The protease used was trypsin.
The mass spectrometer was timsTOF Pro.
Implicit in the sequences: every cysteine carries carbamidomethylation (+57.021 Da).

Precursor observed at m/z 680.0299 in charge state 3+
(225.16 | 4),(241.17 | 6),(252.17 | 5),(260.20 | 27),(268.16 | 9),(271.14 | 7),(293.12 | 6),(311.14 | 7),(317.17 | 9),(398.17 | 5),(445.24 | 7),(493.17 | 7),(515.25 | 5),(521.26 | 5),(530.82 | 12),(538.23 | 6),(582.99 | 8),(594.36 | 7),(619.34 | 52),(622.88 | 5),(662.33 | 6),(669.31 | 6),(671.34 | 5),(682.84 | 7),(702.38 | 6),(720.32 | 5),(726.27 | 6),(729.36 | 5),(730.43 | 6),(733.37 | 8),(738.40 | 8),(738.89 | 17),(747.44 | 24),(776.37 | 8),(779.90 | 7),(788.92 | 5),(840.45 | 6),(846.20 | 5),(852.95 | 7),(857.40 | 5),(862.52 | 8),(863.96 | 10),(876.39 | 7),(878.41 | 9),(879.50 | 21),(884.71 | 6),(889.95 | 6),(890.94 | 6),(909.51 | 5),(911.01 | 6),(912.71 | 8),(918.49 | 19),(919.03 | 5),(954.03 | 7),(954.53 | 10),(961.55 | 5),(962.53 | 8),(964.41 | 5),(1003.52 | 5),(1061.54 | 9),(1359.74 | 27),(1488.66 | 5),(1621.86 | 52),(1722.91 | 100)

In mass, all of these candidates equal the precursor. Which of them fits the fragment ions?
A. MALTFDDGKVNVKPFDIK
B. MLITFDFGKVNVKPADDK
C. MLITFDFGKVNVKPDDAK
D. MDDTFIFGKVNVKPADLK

Option A: MALTFDDGKVNVKPFDIK.

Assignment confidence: 99%
Fragment annotation: y15 (1722.91), y14 (1621.86), y5 (619.34), y2 (260.20), y12 (1359.74), y6 (747.44), y16^2 (918.49), y17^2 M+1 (954.53), y17^2 (954.03), y10^2 (594.36), y15-H2O^2 (852.95), b16^2 (889.95), y11^2 (622.88), y16-H2O^2 (909.51)